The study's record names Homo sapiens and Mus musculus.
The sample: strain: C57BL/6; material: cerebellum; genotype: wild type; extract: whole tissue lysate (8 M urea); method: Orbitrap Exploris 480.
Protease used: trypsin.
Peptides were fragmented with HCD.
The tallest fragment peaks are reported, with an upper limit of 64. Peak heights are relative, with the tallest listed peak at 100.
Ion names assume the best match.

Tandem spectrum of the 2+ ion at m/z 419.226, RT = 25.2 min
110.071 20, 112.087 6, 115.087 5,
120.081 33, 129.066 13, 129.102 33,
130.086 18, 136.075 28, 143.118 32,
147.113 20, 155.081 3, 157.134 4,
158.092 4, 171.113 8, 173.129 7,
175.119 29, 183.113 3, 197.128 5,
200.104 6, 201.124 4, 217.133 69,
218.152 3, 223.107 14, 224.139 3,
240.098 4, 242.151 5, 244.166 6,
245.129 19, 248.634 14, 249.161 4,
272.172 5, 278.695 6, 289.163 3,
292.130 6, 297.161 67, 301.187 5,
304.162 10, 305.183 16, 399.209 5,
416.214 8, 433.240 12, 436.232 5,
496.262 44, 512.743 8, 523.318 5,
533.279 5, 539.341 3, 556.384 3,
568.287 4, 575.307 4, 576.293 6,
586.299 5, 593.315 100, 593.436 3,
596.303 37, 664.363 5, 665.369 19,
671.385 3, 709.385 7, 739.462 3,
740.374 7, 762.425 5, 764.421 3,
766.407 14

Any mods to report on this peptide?
Negative.

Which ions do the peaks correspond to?
* 147.113 = y1 +K
* 305.183 = y3 +AS
* 433.240 = y4 +Q
* 596.303 = y5 +Y
* 709.385 = y6 +L
* 242.151 = b2 +QL
* 533.279 = b4 +YQ
* 129.102 = y1-18
* 130.086 = y1-17
* 416.214 = y4-17
* 224.139 = b2-18
* 586.299 = b5-18
* 136.075 = imm Y

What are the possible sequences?
QLYQASK
Match confidence: secure